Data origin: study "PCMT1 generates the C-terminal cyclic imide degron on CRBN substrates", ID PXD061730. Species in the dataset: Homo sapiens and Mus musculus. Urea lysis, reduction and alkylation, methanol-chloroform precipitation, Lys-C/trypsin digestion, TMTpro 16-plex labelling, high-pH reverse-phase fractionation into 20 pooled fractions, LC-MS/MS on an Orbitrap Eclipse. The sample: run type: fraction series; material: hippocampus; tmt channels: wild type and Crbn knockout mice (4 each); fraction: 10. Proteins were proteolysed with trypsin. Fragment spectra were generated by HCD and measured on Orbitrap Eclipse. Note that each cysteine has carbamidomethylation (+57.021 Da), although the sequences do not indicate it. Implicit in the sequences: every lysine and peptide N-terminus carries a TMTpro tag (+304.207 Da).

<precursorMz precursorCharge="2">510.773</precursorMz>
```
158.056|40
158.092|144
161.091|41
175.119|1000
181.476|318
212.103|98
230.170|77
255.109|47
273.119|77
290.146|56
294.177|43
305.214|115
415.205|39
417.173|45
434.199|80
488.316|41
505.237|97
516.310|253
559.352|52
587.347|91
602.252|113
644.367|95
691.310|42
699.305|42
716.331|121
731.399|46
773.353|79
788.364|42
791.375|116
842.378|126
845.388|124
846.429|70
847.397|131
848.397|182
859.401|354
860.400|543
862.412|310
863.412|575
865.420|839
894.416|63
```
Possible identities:
1. PNAGSDR (very strong)
PTMs: only the fixed ones
Molecular formula: C35[13C]7H70N12[15N]2O15
Bonds covered: 5 of 6
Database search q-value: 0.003
Neutral mass: 1019.531 Da
Termini: one end was not made by the enzyme
Marked peaks:
  175.119 y1
  290.146 y2
  434.199 y4
  505.237 y5
  516.310 b2
  587.347 b3
  644.367 b4
  731.399 b5
  846.429 b6
  158.092 y1-NH3
  273.119 y2-NH3
  417.173 y4-NH3
  602.252 y6-NH3
  488.316 a2
  559.352 a3
  305.214 tag ion